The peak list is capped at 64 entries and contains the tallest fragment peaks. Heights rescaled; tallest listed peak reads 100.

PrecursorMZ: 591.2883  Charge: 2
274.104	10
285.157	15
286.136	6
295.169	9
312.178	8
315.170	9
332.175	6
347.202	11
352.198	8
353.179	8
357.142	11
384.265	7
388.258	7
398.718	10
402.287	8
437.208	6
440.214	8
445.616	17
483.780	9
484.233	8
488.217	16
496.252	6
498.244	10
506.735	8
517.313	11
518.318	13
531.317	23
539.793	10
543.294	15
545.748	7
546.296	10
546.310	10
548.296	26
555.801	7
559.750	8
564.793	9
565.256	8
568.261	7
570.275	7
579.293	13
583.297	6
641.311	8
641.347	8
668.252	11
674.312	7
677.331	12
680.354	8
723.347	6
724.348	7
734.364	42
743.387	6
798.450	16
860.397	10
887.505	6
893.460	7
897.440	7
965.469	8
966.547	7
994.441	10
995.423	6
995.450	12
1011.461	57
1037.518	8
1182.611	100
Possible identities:
#1 GINYGC(+57.02)DKVR 99%
Formula: C49H80N16O16S
Theoretical neutral mass: 1180.5659 Da
Precursor error: -3.3 ppm
What each peak is: 402.287 y3, 517.313 y4, 677.331 y5, 734.364 y6, 897.440 y7, 1011.461 y8, 285.157 b3, 440.214 y7-H2O^2, 994.441 y8-NH3, 488.217 b5-NH3, 995.450 y8-NH3 13C

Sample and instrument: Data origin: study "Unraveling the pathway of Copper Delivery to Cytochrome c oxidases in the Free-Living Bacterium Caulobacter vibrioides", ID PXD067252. The sample under study is from Caulobacter vibrioides NA1000. Experimental condition: strain: NA1000; material: whole cells. The digest was prepared with trypsin. Spectrometer: timsTOF Pro.